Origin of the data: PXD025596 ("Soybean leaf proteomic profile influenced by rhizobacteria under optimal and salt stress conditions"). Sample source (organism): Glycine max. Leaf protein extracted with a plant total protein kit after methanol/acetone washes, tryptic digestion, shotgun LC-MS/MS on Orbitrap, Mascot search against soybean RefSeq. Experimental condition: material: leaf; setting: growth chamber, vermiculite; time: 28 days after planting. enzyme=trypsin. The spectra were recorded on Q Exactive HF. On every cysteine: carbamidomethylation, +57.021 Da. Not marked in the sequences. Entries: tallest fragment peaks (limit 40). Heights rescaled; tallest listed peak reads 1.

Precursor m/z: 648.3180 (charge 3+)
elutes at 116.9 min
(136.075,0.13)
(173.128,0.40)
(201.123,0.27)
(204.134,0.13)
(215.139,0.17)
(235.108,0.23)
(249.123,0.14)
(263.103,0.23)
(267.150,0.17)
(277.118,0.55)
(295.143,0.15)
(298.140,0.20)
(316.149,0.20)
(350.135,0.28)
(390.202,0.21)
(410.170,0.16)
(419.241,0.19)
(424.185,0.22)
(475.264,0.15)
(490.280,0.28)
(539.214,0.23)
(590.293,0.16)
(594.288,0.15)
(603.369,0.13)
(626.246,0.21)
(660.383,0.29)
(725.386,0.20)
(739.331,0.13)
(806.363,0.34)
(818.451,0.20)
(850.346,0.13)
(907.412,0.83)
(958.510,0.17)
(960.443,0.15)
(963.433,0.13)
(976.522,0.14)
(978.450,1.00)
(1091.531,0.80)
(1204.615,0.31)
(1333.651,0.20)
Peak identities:
* 173.128 = a(2)+
* 201.123 = b(2)+
* 204.134 = y(2)+
* 235.108 = internal DF-CO
* 249.123 = internal FE-CO
* 263.103 = internal DF
* 267.150 = internal FF-CO
* 277.118 = internal FE
* 295.143 = internal FF
* 298.140 = b(3)-H2O+
* 316.149 = b(3)+
* 350.135 = internal SDF
* 390.202 = internal FEI
* 410.170 = internal DFF
* 424.185 = internal FFE
* 475.264 = y(4)+
* 539.214 = internal DFFE
* 590.293 = y(5)+
* 739.331 = b(6)+
* 806.363 = y(7)+
* 907.412 = y(8)+
* 960.443 = y(9)-H2O+
* 978.450 = y(9)+
* 1091.531 = y(10)+
* 1204.615 = y(11)+
* 1333.651 = y(12)+
Proposed peptides:
- LSDFFEILATSEDRDGK (prob. 99%)
Theoretical neutral mass: 1941.9320 Da
Share of listed intensity explained: 76%
Bonds covered: 11 of 16
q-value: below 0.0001
Source protein: Uncharacterized protein (GLYMA_13G267900, A0A0R0GUI6)
Species: Glycine max
Probable second peptide in the scan: DPNATIIMLGTGTGIAPFR/3 at m/z 649.01, with y(3)+ 419.241, y(4)+ 490.280, y(6)+ 660.383, b(7)+ 725.386, y(8)+ 818.451, y(10)+ 976.522